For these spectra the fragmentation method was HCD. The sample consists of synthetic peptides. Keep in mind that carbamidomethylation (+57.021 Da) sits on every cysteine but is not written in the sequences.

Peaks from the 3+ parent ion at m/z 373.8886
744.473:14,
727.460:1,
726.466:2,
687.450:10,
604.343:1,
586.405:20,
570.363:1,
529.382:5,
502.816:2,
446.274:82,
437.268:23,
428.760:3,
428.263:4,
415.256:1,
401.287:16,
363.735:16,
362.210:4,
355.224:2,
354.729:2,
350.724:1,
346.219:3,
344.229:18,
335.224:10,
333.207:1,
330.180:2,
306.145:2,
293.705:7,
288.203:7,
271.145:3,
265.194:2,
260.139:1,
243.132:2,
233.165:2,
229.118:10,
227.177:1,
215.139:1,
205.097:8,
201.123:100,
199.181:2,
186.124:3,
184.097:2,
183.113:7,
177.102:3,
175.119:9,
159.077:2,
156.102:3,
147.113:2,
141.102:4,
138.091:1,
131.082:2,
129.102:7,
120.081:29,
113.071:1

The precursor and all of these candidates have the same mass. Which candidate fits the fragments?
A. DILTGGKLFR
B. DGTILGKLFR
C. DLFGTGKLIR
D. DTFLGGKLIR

C, DLFGTGKLIR. A count of matched b and y ions gives 4 for A, 2 for B, 13 for C and 8 for D.

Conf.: 99%
Interpreted peaks: 201.123 (a(2)) | 446.274 (y(8) 2+) | 120.081 (F immonium) | 437.268 (y(8)-H2O 2+) | 586.405 (y(5)) | 344.229 (y(6) 2+) | 401.287 (y(3)) | 363.735 (y(7)-H2O 2+) | 744.473 (y(7)) | 335.224 (y(6)-H2O 2+) | 229.118 (b(2)) | 687.450 (y(6)) | 175.119 (y(1)) | 205.097 (FG internal) | 293.705 (y(5) 2+) | 288.203 (y(2)) | 529.382 (y(4)) | 177.102 (FG-CO internal) | 186.124 (GK internal) | 159.077 (GT internal) | 199.181 (LI-CO internal) | 131.082 (GT-CO internal) | 306.145 (FGT internal) | 502.816 (y(9) 2+) | 265.194 (y(4) 2+) | 726.466 (y(7)-H2O) | 227.177 (LI internal)